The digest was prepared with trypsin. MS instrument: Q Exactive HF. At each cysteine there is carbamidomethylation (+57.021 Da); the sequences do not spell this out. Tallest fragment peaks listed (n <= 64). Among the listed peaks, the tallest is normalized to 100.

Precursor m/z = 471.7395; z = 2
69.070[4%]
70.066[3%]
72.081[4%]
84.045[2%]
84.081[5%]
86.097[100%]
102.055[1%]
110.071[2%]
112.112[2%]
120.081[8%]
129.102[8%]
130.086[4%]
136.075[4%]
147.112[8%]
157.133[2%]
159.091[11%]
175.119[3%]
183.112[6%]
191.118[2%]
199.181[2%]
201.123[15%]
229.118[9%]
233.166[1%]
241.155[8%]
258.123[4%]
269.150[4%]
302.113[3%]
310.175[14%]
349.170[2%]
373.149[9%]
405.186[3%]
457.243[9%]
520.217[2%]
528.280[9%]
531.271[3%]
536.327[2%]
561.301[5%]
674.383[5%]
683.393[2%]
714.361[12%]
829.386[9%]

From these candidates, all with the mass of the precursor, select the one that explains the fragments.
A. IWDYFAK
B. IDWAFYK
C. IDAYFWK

The answer is B, IDWAFYK. Matched b and y fragment ions: 3 for A, 7 for B and 4 for C.

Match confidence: 99%
Matched peaks:
y1 147.112
y2 310.175
y3 457.243
y4 528.280
y5 714.361
y6 829.386
b2 229.118
y1-18 129.102
y1-17 130.086
y5-17(2+) 349.170
a2 201.123
int(WA) 258.123
int(DW) 302.113
int(DWA) 373.149
int(DWAF) 520.217
imm K-17 84.081
imm L/I 86.097
imm F 120.081
imm Y 136.075
imm W 159.091